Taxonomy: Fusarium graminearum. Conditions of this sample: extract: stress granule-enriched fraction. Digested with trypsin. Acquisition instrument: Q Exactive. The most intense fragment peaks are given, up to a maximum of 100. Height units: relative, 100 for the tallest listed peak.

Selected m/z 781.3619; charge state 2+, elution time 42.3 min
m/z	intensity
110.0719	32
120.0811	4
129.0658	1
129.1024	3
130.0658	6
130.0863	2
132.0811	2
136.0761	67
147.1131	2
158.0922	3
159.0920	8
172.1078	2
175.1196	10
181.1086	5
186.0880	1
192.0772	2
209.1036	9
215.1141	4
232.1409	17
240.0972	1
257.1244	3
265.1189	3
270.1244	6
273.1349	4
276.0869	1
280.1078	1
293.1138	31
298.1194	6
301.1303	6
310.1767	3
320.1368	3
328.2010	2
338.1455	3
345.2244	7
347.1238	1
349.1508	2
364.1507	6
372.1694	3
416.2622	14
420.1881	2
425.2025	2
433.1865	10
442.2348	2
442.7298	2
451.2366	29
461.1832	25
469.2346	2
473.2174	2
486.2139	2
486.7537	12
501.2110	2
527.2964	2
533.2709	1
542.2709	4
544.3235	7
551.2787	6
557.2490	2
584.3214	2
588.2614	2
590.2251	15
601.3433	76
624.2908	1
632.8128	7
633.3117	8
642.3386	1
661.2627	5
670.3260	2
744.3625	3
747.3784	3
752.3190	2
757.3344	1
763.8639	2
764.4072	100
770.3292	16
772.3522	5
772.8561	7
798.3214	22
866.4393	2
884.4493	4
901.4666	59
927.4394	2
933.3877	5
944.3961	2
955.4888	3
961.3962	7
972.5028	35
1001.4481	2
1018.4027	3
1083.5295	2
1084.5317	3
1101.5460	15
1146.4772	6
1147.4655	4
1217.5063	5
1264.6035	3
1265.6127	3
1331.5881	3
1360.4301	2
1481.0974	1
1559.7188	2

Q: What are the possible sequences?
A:
* (-17.03)-QWYEAHYGQAIGR (99%)

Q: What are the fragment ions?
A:
* 175.1196 = y1 +R
* 232.1409 = y2 +G
* 345.2244 = y3 +I
* 416.2622 = y4 +A
* 544.3235 = y5 +Q
* 601.3433 = y6 +G
* 764.4072 = y7 +Y
* 901.4666 = y8 +H
* 451.2366 = y8^2
* 972.5028 = y9 +A
* 486.7537 = y9^2
* 1101.5460 = y10 +E
* 551.2787 = y10^2
* 1264.6035 = y11 +Y
* 632.8128 = y11^2
* 298.1194 = b2 +(-17.03)-QW
* 461.1832 = b3 +Y
* 590.2251 = b4 +E
* 661.2627 = b5 +A
* 798.3214 = b6 +H
* 1018.4027 = b8 +YG
* 1146.4772 = b9 +Q
* 1217.5063 = b10 +A
* 158.0922 = y1-NH3
* 215.1141 = y2-NH3
* 328.2010 = y3-NH3
* 527.2964 = y5-NH3
* 584.3214 = y6-NH3
* 747.3784 = y7-NH3
* 1083.5295 = y10-H2O
* 542.2709 = y10-H2O^2
* 624.2908 = y11-NH3^2
* 280.1078 = b2-H2O
* 270.1244 = a2
* 433.1865 = a3
* 770.3292 = a6
* 772.3522 = parent-H2O^2
* 772.8561 = parent-NH3^2
* 181.1086 = AH-CO internal
* 186.0880 = GQ internal
* 209.1036 = AH internal
* 257.1244 = GQA internal
* 265.1189 = YE-CO internal
* 273.1349 = HY-CO internal
* 293.1138 = YE internal
* 301.1303 = HY internal
* 320.1368 = EAH-H2O internal
* 338.1455 = EAH internal
* 349.1508 = YGQ internal
* 364.1507 = YEA internal
* 372.1694 = AHY internal
* 420.1881 = YGQA internal
* 486.2139 = HYGQ internal
* 501.2110 = YEAH internal
* 110.0719 = imm. H
* 136.0761 = imm. Y
* 159.0920 = imm. W
* 633.3117 = y11^2 13C
* 1265.6127 = y11 13C